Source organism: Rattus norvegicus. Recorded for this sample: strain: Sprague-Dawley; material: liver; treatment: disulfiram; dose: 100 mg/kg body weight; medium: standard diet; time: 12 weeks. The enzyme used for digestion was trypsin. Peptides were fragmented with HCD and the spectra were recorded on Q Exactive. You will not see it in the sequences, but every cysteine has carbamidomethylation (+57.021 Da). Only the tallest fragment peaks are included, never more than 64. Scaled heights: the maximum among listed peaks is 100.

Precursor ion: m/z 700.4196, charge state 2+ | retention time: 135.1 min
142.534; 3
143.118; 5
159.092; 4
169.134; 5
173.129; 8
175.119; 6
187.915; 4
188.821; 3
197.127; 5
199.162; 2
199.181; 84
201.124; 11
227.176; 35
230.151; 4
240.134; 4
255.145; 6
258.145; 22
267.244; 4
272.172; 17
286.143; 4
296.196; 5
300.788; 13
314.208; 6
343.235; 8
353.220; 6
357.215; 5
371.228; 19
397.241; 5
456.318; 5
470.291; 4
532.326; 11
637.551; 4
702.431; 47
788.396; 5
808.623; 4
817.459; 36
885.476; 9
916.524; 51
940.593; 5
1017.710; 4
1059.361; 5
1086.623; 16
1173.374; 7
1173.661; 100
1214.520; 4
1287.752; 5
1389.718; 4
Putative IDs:
1) IISGIVDGIFLPR	0.99
Mods: none
Molecular formula: C66H110N16O17
Intensity explained: 81%
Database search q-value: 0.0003
Neutral mass: 1398.825 Da
Identified fragments:
142.534; 3 ?
143.118; 5 ?
159.092; 4 ?
169.134; 5 ?
173.129; 8 IS-CO internal
175.119; 6 y1
187.915; 4 ?
188.821; 3 ?
197.127; 5 ?
199.162; 2 ?
199.181; 84 a2
201.124; 11 IS internal
227.176; 35 b2
230.151; 4 ?
240.134; 4 ISG-H2O internal
255.145; 6 y2-NH3
258.145; 22 ISG internal
267.244; 4 ?
272.172; 17 y2
286.143; 4 DGI internal
296.196; 5 b3-H2O
300.788; 13 ?
314.208; 6 b3
343.235; 8 a4
353.220; 6 b4-H2O
357.215; 5 SGIV internal
371.228; 19 b4
397.241; 5 ?
456.318; 5 ?
470.291; 4 ?
532.326; 11 y4
637.551; 4 ?
702.431; 47 y6
788.396; 5 ?
808.623; 4 ?
817.459; 36 y7
885.476; 9 ?
916.524; 51 y8
940.593; 5 ?
1017.710; 4 ?
1059.361; 5 ?
1086.623; 16 y10
1173.374; 7 ?
1173.661; 100 y11
1214.520; 4 ?
1287.752; 5 ?
1389.718; 4 ?